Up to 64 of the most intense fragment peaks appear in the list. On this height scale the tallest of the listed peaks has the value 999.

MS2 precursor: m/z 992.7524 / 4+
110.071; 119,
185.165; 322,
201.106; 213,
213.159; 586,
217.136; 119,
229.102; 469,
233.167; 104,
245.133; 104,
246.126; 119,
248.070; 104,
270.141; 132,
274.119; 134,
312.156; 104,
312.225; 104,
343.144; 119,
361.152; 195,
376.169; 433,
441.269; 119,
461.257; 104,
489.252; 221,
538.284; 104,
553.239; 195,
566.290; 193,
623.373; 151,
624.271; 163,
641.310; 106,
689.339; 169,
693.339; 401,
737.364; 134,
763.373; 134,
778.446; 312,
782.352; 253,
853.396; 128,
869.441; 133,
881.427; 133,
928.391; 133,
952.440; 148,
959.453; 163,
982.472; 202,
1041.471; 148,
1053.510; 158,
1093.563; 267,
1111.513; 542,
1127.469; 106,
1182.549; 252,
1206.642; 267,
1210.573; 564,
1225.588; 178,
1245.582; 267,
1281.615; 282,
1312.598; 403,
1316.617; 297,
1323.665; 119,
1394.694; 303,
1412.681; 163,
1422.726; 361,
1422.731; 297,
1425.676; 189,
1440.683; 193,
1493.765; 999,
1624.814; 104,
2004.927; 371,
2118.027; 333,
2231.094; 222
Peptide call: VLVETVHPSMLTDAMLLLSC(+57.02)LSQLAHDDGKPMFIW - very likely
Chemical formula: C178H283N43O51S4; Precursor mass error: +1.2 ppm; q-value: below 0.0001
Matched peaks:
110.07  immonium H
185.17  a2
201.11  int(PM-CO)
213.16  b2
217.14  int(ML-CO)
229.10  int(PM)
245.13  int(ML)
246.13  int(C(+57.02)L-CO)
248.07  int(SC(+57.02))
274.12  int(C(+57.02)L)
312.23  b3
343.14  int(LSC(+57.02)-H2O)
361.15  int(LSC(+57.02))
376.17  int(PMF)
441.27  b4
489.25  int(PMFI)
538.28  b10-H2O²⁺
623.37  b6-H2O
693.34  y5
778.45  b7
869.44  b16²⁺
959.45  y16²⁺
1093.56  b10
1206.64  b11
1245.58  y10
1316.62  y11
1412.68  y12-NH3
1422.73  b13
1493.77  b14
1624.81  b15
2004.93  y17
2118.03  y18
2231.09  y19

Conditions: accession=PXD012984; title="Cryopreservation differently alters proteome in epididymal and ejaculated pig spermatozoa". Biological source: Sus scrofa domesticus. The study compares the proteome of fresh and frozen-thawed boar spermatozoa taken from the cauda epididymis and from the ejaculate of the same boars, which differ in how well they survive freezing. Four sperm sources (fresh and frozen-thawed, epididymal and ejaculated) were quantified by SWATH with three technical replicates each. Digestion enzyme: trypsin. Note that the instrument was TripleTOF 5600.